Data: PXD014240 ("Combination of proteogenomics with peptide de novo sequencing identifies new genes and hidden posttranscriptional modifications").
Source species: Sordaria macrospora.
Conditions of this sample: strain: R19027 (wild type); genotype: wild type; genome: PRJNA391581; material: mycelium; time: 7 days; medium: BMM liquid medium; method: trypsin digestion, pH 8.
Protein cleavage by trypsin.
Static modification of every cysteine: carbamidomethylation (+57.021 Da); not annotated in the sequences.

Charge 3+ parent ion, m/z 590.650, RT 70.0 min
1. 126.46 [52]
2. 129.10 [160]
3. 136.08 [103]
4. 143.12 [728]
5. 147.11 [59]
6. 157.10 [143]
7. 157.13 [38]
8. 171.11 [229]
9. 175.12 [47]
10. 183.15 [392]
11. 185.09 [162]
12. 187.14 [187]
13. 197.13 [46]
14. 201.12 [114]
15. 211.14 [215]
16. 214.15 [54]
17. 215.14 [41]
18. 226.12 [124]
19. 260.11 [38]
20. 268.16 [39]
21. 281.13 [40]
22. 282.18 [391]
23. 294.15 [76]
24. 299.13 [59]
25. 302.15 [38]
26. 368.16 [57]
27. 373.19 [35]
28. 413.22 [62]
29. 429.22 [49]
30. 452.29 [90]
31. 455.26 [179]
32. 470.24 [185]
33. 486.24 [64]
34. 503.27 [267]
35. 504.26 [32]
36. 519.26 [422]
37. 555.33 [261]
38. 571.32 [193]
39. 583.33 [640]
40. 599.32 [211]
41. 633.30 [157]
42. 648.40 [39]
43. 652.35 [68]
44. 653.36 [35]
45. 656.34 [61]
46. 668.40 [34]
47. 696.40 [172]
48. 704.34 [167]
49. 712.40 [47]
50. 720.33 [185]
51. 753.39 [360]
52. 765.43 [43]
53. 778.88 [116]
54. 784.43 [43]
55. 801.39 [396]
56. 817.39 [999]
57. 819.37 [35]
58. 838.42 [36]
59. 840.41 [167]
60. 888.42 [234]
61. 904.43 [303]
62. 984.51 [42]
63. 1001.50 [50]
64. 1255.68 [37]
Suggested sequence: AVPLAM[Oxidation]GLISPSNPQMK (confidence 0.70); else AVPLAMGLISPSNPQM[Oxidation]K (confidence 0.25)
From protein: 26S proteasome regulatory subunit RPN1 (SMACR_04798, A0A8S9A7L0)
Position in protein: 681-697
Protein's organism: Sordaria macrospora
Measured neutral mass: 1768.928 Da
Peak annotations (best match): a2 143.12, y7 801.39, internal-PLA 282.18, y4 503.27, y8 888.42, b2 171.11, b6 599.32, a6 571.32, y6 704.34, y1-H2O 129.10, b5 452.29, y4-NH3 486.24, b7 656.34, internal-PSN 299.13, y1 147.11, y9 1001.50, internal-PLAM[Oxidation] 429.22, internal-PSN-H2O 281.13, b3 268.16